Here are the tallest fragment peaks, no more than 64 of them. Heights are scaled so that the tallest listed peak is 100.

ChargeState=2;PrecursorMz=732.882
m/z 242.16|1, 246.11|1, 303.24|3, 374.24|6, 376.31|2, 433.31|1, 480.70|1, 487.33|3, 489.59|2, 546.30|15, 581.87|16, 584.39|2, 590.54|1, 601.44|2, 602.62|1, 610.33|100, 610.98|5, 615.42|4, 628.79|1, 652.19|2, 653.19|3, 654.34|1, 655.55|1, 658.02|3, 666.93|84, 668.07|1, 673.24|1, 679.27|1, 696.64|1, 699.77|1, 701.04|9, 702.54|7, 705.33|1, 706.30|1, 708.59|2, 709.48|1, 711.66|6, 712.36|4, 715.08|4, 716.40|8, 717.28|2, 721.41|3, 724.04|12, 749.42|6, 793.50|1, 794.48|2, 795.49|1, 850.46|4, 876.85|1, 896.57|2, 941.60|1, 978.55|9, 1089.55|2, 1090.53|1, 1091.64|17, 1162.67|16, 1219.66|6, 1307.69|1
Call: (tmt)-SVM(ox)DATQIAGLN, probability 99%
Modifications: a TMT 6/10/11-plex tag on the N-terminus and oxidation on M3
Chemical formula: C58[13C]4H106N15[15N]O22S
Order not fixed by the main ion series: S1-A5, L11-N12
Labelled peaks:
m/z 303.24: y3 +GLN
m/z 374.24: y4 +A
m/z 487.33: y5 +I
m/z 615.42: y6 +Q
m/z 716.40: y7 +T
m/z 749.42: b5
m/z 850.46: b6 +T
m/z 978.55: b7 +Q
m/z 1091.64: b8 +I
m/z 1162.67: b9 +A
m/z 1219.66: b10 +G
m/z 546.30: b3-NH3
m/z 721.41: a5
m/z 724.04: precursor-H2O^2
m/z 717.28: y7 iso1

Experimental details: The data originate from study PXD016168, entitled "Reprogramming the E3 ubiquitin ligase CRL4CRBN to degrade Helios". The sample was prepared from Homo sapiens. The sample: run type: fraction series; strain: Jurkat; material: cells; health: T-cell acute lymphoblastic leukemia cell line; time: 4 hours; tmt channels: vehicle (DMSO) x3, ALV1 1 µM, ALV2 1 µM; fraction: 22. Enzyme: trypsin. Run on Orbitrap Fusion Lumos, fragmented with CID. Fragment tolerance: 0.5 m/z.